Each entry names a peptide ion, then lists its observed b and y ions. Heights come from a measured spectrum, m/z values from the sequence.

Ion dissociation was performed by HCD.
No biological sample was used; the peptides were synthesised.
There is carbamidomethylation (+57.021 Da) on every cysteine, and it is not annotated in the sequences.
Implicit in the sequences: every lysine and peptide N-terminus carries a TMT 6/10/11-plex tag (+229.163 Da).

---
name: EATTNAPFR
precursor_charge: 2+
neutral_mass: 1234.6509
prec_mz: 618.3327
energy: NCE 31
data:
  175.119: 480  # y_1
  359.213: 440  # b_1
  419.240: 180  # y_3
  430.250: 200  # b_2
  490.277: 100  # y_4
  531.298: 140  # b_3
  604.320: 90  # y_5
  632.345: 130  # b_4
  705.368: 100  # y_6
  746.388: 470  # b_5
  806.416: 230  # y_7
  817.425: 999  # b_6
  877.453: 539  # y_8
  914.478: 10  # b_7
  1061.547: 270  # b_8

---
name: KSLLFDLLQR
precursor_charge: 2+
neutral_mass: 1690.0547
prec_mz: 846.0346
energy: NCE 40
data:
  175.119: 330  # y_1
  303.178: 60  # y_2
  416.262: 50  # y_3
  524.352: 40  # b_5^2+
  529.346: 829  # y_4
  581.865: 999  # b_6^2+
  587.428: 150  # b_1
  638.407: 200  # b_7^2+
  644.373: 50  # y_5
  674.460: 90  # b_2
  694.950: 50  # b_8^2+
  758.979: 30  # b_9^2+
  787.544: 110  # b_3
  791.441: 30  # y_6
  900.628: 100  # b_4
  904.525: 50  # y_7
  1017.609: 40  # y_8
  1047.697: 60  # b_5
  1104.641: 120  # y_9
  1162.724: 430  # b_6
  1275.808: 80  # b_7
  1388.892: 30  # b_8
  1516.950: 90  # b_9

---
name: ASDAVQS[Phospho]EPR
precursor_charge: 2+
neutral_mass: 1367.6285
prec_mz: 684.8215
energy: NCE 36
data:
  175.119: 370  # y_1
  272.172: 999  # y_2
  301.207: 130  # b_1
  388.239: 60  # b_2
  503.266: 460  # b_3
  574.303: 310  # b_4
  673.372: 280  # b_5
  801.430: 70  # b_6
  866.377: 20  # y_7

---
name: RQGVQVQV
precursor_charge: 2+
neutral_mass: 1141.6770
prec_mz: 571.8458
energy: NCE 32
data:
  246.145: 20  # y_2
  399.743: 60  # b_5^2+
  449.277: 40  # b_6^2+
  513.306: 140  # b_7^2+
  572.340: 999  # y_5
  798.478: 20  # b_5
  897.547: 10  # b_6